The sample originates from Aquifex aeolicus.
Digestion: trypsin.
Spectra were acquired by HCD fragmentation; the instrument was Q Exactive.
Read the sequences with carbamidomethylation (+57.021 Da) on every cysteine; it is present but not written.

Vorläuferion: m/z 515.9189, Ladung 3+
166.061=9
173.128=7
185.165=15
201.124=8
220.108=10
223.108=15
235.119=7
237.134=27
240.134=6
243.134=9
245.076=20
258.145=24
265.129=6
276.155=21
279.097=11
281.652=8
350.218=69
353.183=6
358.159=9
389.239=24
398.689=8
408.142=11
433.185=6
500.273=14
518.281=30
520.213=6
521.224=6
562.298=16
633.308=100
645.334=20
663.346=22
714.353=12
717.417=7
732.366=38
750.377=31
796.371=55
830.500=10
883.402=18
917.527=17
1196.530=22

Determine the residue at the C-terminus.
K, that is, lysine.

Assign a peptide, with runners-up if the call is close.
{"IVHPDTSYDELEK": "almost certain, 99%"}

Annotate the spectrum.
276.155: y2 | 389.239: y3 | 518.281: y4 | 633.308: y5 | 796.371: y6 | 398.689: y6^2 | 883.402: y7 | 1196.530: y10 | 350.218: b3 | 562.298: b5 | 281.652: b5^2 | 663.346: b6 | 750.377: b7 | 258.145: y2-H2O | 500.273: y4-H2O | 645.334: b6-H2O | 732.366: b7-H2O | 185.165: a2 | 235.119: int HP | 237.134: int VH | 243.134: int EL | 245.076: int DE | 279.097: int YD | 358.159: int DEL | 408.142: int YDE | 521.224: int YDEL